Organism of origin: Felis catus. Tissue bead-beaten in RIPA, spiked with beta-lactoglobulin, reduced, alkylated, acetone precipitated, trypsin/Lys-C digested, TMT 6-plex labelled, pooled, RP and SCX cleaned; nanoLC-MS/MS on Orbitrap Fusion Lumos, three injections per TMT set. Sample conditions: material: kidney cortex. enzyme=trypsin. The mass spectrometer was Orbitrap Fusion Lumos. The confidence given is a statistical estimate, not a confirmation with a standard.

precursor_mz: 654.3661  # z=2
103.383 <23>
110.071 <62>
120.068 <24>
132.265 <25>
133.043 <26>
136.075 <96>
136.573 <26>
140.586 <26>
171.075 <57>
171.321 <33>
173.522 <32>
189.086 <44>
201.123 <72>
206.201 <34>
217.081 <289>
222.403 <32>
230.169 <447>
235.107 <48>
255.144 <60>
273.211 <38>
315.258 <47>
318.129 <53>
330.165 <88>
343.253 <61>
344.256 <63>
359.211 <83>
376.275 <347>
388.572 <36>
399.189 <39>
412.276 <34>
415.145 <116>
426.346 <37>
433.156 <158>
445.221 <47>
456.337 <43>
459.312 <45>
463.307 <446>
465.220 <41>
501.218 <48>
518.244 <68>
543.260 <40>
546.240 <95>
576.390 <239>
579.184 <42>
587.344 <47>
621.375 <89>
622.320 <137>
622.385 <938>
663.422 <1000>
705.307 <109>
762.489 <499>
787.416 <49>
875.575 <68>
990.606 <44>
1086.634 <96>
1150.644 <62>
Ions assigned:
m/z 376.275: y1 +K(+229.16)
m/z 463.307: y2 +S
m/z 576.390: y3 +L
m/z 663.422: y4 +S
m/z 762.489: y5 +V
m/z 875.575: y6 +L
m/z 990.606: y7 +D
m/z 217.081: b2 +TD
m/z 318.129: b3 +T
m/z 433.156: b4 +D
m/z 546.240: b5 +L
m/z 415.145: b4-H2O
m/z 189.086: a2
m/z 518.244: a5
m/z 201.123: internal-SL
m/z 330.165: internal-TDL
m/z 230.169: intact tag
Likeliest peptide: TDTDLVSLSK(+229.16)
Match confidence: 0.99
Mods: a TMT 6/10/11-plex tag on K10
Formula: C53[13C]4H99N12[15N]O21
Precursor mass error: -0.5 ppm
Matched intensity: 59%
Bond coverage: 8 of 9
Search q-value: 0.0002
Residues whose order the peaks leave open: T1-D2